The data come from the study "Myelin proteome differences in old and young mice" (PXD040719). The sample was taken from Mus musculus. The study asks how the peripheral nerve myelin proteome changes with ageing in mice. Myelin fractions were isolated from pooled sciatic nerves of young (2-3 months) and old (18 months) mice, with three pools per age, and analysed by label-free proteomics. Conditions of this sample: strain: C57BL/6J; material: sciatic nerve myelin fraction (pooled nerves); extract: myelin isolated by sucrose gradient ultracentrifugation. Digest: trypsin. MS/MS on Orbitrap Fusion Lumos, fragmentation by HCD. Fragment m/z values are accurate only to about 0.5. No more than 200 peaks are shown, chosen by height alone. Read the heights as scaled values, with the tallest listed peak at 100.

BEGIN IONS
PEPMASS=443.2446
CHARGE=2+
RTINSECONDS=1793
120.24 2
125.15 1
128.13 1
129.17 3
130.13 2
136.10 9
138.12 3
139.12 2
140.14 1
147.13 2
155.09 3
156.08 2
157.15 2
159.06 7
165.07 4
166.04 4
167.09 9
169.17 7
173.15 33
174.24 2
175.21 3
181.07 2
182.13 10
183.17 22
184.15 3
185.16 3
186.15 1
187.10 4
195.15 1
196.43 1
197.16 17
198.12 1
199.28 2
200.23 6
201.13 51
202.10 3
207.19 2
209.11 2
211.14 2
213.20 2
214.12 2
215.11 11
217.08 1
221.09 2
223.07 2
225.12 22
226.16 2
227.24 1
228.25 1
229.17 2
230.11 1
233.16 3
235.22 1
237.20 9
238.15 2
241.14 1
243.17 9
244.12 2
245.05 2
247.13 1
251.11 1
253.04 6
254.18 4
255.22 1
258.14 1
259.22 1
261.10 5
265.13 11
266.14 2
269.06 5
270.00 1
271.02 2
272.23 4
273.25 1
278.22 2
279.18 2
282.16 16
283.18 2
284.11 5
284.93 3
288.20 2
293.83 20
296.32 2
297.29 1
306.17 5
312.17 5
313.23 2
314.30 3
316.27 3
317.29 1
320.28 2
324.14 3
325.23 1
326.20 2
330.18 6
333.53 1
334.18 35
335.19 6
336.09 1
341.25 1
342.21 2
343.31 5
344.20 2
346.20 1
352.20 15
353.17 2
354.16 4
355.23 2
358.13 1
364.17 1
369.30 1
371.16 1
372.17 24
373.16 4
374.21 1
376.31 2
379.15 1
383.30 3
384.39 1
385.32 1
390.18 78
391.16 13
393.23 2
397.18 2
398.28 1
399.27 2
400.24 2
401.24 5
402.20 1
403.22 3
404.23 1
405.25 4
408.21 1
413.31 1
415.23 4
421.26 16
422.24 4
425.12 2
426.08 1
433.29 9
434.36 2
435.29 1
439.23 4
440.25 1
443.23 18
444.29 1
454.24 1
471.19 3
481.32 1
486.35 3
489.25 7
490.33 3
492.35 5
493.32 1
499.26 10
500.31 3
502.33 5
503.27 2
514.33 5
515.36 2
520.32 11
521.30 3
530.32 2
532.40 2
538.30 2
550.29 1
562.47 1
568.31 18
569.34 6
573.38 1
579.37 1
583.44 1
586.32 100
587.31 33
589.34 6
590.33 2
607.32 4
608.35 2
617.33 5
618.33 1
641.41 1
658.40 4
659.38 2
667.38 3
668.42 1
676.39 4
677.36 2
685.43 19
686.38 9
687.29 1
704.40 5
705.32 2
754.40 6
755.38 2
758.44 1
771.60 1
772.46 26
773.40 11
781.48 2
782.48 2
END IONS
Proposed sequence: ISVPVHSF
Estimated confidence: confident
Other contenders: none
Calculated monoisotopic mass: 884.4756 Da | Precursor error: -1.1 ppm | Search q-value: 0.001 | From protein: Peripherin (Prph, P15331)
Peak assignments: 166.04: y1 +F; 253.04: y2 +S; 390.18: y3 +H; 489.25: y4 +V; 586.32: y5 +P; 293.83: y5(2+); 685.43: y6 +V; 772.46: y7 +S; 201.13: b2 +IS; 397.18: b4 +VP; 372.17: y3-H2O; 568.31: y5-H2O; 667.38: y6-H2O; 334.18: y6-H2O(2+); 754.40: y7-H2O; 183.17: b2-H2O; 282.16: b3-H2O; 173.15: a2; 272.23: a3; 373.16: y3-H2O iso1; 391.16: y3 iso1; 490.33: y4 iso1; 569.34: y5-H2O iso1; 587.31: y5 iso1; 668.42: y6-H2O iso1; 686.38: y6 iso1; 755.38: y7-H2O iso1; 773.40: y7 iso1